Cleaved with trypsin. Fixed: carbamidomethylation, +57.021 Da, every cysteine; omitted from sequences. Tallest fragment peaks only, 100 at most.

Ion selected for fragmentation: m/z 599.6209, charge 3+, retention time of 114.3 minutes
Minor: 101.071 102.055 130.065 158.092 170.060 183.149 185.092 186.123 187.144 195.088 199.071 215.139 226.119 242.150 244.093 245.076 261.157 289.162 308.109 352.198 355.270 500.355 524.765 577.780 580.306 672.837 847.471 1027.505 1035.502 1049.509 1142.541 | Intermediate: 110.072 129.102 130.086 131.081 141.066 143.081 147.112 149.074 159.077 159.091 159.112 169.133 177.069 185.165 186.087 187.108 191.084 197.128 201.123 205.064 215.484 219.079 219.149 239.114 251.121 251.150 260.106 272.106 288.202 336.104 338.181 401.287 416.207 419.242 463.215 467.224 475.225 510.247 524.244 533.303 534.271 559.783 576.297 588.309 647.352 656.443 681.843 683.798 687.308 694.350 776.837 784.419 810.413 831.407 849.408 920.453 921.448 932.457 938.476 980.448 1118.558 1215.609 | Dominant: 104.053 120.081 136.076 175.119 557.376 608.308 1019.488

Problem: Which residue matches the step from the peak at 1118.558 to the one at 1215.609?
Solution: Gap of 97.051 observed, consistent with residue mass 97.053 for proline (P).

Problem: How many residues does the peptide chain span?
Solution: Peptide length = 15 residues.

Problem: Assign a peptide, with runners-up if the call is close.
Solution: M(+15.99)GMVFPVSTHNYELR (confidence 0.95)

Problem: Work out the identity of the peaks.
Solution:
* 102.055 = immonium E
* 104.053 = immonium M
* 110.072 = immonium H
* 120.081 = immonium F
* 136.076 = immonium Y
* 141.066 = b2-CH4SO+
* 158.092 = y1-NH3+
* 159.112 = int VS-CO
* 169.133 = int PV-CO
* 175.119 = y1+
* 177.069 = a2+
* 187.108 = int VS
* 197.128 = int PV
* 205.064 = b2+
* 239.114 = int TH
* 272.106 = b3-CH4SO+
* 288.202 = y2+
* 308.109 = a3+
* 336.104 = b3+
* 416.207 = y6++
* 510.247 = y8++
* 559.783 = y9++
* 580.306 = y4+
* 608.308 = y10++
* 672.837 = y11-H2O++
* 681.843 = y11++
* 694.350 = y5+
* 831.407 = y6+
* 932.457 = y7+
* 1019.488 = y8+
* 1118.558 = y9+
* 1215.609 = y10+

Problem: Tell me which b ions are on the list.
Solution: b2 and b3.

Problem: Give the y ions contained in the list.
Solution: y1, y2, y4, y5, y6, y7, y8, y9, y10 and y11.